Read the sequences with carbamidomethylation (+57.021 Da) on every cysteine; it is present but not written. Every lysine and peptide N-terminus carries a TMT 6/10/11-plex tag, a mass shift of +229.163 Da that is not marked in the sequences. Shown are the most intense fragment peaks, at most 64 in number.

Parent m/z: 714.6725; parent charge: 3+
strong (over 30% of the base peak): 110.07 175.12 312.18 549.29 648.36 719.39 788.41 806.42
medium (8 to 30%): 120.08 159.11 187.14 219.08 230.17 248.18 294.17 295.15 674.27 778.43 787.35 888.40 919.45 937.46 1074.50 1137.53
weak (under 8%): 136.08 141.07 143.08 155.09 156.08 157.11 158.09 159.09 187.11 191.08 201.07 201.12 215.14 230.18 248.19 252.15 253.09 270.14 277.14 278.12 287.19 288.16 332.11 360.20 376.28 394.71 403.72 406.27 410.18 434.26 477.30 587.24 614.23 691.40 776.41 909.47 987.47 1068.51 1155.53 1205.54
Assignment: GFDVASMMSVTLSCDHR (prob. 0.99)
Modified residues: only the fixed ones
Calculated monoisotopic mass: 2140.9907 Da
Backbone bonds with an ion: 15 of 16
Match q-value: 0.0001
Protein match: Dihydrolipoyllysine-residue acetyltransferase component of pyruvate dehydrogenase complex, mitochondrial (DLAT, P10515)
Protein positions: 605-621
Organism: Homo sapiens
Matched peaks: 175.12 y1+; 312.18 y2+; 587.24 y4+; 674.27 y5+; 787.35 y6+; 888.40 y7+; 987.47 y8+; 1074.50 y9+; 1205.54 y10+; 287.19 b1+; 434.26 b2+; 549.29 b3+; 648.36 b4+; 719.39 b5+; 806.42 b6+; 937.46 b7+; 1068.51 b8+; 1155.53 b9+; 157.11 y1-H2O+; 158.09 y1-NH3+; 294.17 y2-H2O+; 295.15 y2-NH3+; 410.18 y3-NH3+; 788.41 b6-H2O+; 919.45 b7-H2O+; 1137.53 b9-H2O+; 406.27 a2+; 691.40 a5+; 778.43 a6+; 909.47 a7+; 159.11 SV-CO internal; 187.11 SV internal; 187.14 TL-CO internal; 191.08 SM-CO internal; 201.07 SM-H2O internal; 201.12 VT internal; 215.14 TL internal; 219.08 SM internal; 253.09 DH internal; 270.14 SVT-H2O internal; 288.16 SVT internal; 110.07 imm(H); 120.08 imm(F); 230.17 tag ion

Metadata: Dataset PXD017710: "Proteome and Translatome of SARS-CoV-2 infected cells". The material is from Homo sapiens. Sample conditions: run type: fraction series; material: cells; fraction: 8. Protease: trypsin. Instrument: Q Exactive HF (fragmentation by HCD).